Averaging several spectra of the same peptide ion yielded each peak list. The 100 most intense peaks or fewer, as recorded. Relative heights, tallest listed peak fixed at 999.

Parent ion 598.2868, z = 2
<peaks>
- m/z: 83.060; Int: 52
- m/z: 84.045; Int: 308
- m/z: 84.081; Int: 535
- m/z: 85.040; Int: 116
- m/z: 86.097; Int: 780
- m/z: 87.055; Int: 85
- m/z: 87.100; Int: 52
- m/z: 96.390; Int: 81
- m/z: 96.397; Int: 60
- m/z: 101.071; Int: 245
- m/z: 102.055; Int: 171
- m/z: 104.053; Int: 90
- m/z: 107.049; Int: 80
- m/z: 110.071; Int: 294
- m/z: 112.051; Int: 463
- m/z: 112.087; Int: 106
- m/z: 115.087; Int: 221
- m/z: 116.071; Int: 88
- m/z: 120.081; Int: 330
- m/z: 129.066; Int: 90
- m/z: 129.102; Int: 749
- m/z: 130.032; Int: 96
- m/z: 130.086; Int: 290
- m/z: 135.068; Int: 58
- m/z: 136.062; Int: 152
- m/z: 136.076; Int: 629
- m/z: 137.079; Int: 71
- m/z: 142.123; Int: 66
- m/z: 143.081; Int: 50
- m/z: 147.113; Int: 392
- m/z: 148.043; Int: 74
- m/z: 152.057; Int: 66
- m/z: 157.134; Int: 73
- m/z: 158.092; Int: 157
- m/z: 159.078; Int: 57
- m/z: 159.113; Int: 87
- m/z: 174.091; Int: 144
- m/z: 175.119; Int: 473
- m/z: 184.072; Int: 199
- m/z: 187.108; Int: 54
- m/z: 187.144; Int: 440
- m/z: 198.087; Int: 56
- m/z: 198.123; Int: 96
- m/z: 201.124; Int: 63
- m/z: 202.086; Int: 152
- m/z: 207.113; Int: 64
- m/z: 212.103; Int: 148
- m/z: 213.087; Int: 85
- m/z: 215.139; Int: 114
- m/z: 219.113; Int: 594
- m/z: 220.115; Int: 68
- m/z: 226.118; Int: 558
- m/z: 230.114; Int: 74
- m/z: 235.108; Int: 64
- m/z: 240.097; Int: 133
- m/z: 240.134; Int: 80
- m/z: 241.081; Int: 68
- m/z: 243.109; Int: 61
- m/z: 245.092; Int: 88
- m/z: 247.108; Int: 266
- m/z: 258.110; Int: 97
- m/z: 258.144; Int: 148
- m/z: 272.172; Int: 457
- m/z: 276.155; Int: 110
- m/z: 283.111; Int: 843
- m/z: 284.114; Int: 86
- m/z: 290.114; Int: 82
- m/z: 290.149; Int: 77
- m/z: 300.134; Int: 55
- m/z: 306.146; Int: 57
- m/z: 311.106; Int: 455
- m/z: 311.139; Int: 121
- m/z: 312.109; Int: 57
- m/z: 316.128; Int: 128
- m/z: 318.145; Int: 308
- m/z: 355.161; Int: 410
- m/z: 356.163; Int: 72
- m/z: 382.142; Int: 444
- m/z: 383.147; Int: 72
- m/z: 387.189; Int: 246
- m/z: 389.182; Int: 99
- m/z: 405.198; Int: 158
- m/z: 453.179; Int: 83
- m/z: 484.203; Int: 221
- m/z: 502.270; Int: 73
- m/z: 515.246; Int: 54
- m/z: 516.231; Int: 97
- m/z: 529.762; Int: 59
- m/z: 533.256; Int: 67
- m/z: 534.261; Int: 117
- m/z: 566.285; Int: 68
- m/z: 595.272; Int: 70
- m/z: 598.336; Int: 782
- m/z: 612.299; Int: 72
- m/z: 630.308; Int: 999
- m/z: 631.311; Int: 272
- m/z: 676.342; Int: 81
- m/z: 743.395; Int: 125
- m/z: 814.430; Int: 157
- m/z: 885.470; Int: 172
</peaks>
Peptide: M[Oxidation]YAALPQEEK (99%)
Formula: C52H82N12O18S
Theoretical neutral mass: 1194.5591 Da
Intensity explained: 54%
Bonds covered: 8 of 9
Matched peaks: y1 147.113; y2 276.155; y3 405.198; y4 533.256; y5 630.308; y6 743.395; y7 814.430; y8 885.470; b2 311.106; b3 382.142; b4 453.179; y1-18 129.102; y1-17 130.086; y2-18 258.144; y3-18 387.189; y4-18 515.246; y4-17 516.231; y5-18 612.299; b2-64 247.108; b3-64 318.145; b4-64 389.182; b5-64 502.270; a2 283.111; precursor-64(2+) 566.285; YAA internal 306.146; PQE internal 355.161; PQEE internal 484.203; E-18 immonium 84.045; K-17 immonium 84.081; L/I immonium 86.097; Q immonium 101.071; E immonium 102.055; M immonium 104.053; Y immonium 136.076; L/I immonium 13C 87.100; Y immonium 13C 137.079; a2 13C 284.114; b2 13C 312.109; PQE internal 13C 356.163; b3 13C 383.147; y5 13C 631.311

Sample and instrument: The biological material was derived from Escherichia coli. Precursors were fragmented using HCD.